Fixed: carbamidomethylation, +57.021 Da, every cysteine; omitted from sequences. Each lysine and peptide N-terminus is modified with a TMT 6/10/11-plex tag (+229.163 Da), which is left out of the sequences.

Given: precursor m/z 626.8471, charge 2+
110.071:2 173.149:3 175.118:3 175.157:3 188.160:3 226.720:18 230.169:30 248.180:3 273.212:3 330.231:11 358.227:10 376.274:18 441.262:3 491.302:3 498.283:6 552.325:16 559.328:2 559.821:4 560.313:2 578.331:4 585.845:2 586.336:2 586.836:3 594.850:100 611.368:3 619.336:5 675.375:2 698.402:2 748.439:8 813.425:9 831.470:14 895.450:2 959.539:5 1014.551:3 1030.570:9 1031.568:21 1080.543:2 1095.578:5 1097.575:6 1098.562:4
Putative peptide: QM(+15.99)GLSDK
Confidence in the match: 99%
Monoisotopic mass: 1251.6899 Da
Intensity explained: 64%
Bonds covered: 5 of 6
Residues whose order the peaks leave open: G3-L4
Explained peaks:
110.071 2 ?
173.149 3 ?
175.118 3 ?
175.157 3 ?
188.160 3 ?
226.720 18 ?
230.169 30 cleaved tag
248.180 3 ?
273.212 3 ?
330.231 11 a1
358.227 10 b1
376.274 18 y1
441.262 3 b2-CH4SO
491.302 3 y2
498.283 6 b3-CH4SO
552.325 16 ?
559.328 2 ?
559.821 4 ?
560.313 2 y3-H2O
578.331 4 y3
585.845 2 ?
586.336 2 ?
586.836 3 ?
594.850 100 p-CH4SO^2
611.368 3 b4-CH4SO
619.336 5 ?
675.375 2 b4
698.402 2 b5-CH4SO
748.439 8 y5
813.425 9 b6-CH4SO
831.470 14 y6-CH4SO
895.450 2 ?
959.539 5 ?
1014.551 3 ?
1030.570 9 ?
1031.568 21 ?
1080.543 2 ?
1095.578 5 ?
1097.575 6 ?
1098.562 4 ?

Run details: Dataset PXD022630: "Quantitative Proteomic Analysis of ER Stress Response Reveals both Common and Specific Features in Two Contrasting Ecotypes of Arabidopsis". The origin of the sample is Arabidopsis thaliana. Sample conditions: material: whole seedlings. Cleavage enzyme: trypsin. Instrument and fragmentation method: Q Exactive, HCD.